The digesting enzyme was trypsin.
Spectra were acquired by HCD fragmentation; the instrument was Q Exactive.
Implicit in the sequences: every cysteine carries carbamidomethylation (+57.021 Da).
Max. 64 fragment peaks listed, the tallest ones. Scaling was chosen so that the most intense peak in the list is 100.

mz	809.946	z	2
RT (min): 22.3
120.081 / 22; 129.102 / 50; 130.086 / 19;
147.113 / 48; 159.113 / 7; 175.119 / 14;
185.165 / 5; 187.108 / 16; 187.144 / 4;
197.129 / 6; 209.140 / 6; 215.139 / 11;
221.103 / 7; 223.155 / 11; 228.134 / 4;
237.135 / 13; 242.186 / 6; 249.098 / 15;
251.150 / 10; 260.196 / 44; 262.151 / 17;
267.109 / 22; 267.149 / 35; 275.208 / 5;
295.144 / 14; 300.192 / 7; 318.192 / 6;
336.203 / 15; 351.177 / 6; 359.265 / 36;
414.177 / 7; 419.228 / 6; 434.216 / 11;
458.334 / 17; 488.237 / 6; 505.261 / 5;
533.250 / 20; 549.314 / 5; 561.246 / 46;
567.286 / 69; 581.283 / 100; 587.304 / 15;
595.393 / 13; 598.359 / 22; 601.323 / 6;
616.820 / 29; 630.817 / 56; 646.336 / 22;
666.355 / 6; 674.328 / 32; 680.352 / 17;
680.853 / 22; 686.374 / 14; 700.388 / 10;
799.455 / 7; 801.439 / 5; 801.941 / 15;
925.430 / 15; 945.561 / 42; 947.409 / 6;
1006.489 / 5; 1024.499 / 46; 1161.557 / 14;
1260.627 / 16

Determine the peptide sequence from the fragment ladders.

At charge 2+, a precursor m/z of 809.946 gives a neutral mass of 1617.877 Da.

Here is the y series, read from the C-terminus and starting from water plus a proton (19.018):
y1 147.113: +128.095 = K
y2 260.196: +113.083 = L/I
y3 359.265: +99.069 = V
y4 458.334: +99.069 = V
y5 595.393: +137.059 = H
y(n) 945.561: +350.168 = an unread stretch
Remaining mass between the last y ion and MH+: 673.32 = an unread stretch

In the b series, reading runs from the N-terminus and begins at a proton (1.007):
b2 295.144: +294.137 = possibly F + F
b4 561.246: +266.102 = a gap that may be E + H (this step gives no order)
b5 674.328: +113.082 = L/I
b7 925.430: +251.102 = a gap that may be H + N (this step gives no order)
b8 1024.499: +99.069 = V
b9 1161.557: +137.058 = H
b10 1260.627: +99.070 = V
Difference between MH+ less water and the last b ion: 340.25 = an unread stretch

Combined: <294.137><266.102>L<251.102>VHVVLK. These steps give only the mass of each gap. Mass does not tell L from I, so L stands for either.

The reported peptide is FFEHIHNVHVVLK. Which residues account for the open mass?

The gap of 294.137 is FF, calculated 294.137.
The gap of 266.102 is EH, calculated 266.102.
The gap of 251.102 is HN, calculated 251.102.
Whole peptide: calculated 1617.878 Da, measured 1617.877.

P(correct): 99%
Fragment assignments:
y1 +K: 147.11
y2 +L: 260.20
y3 +V: 359.27
y4 +V: 458.33
y5 +H: 595.39
y8 +HNV: 945.56
y10(2+) +HI: 598.36
b2 +FF: 295.14
b4 +EH: 561.25
b5 +I: 674.33
b7 +HN: 925.43
b8 +V: 1024.50
b9 +H: 1161.56
b9(2+): 581.28
b10 +V: 1260.63
b10(2+): 630.82
b11(2+) +V: 680.35
y1-H2O: 129.10
y1-NH3: 130.09
y2-H2O: 242.19
b8-H2O: 1006.49
a2: 267.15
a4: 533.25
a5: 646.34
precursor-NH3(2+): 801.44
internal VH-CO: 209.14
internal HI-CO: 223.16
internal VH: 237.14
internal EH-H2O: 249.10
internal HI: 251.15
internal EH: 267.11
internal VHV: 336.20
internal HNV: 351.18
internal FEH: 414.18
internal HNVH: 488.24
immonium F: 120.08
b11(2+) iso1: 680.85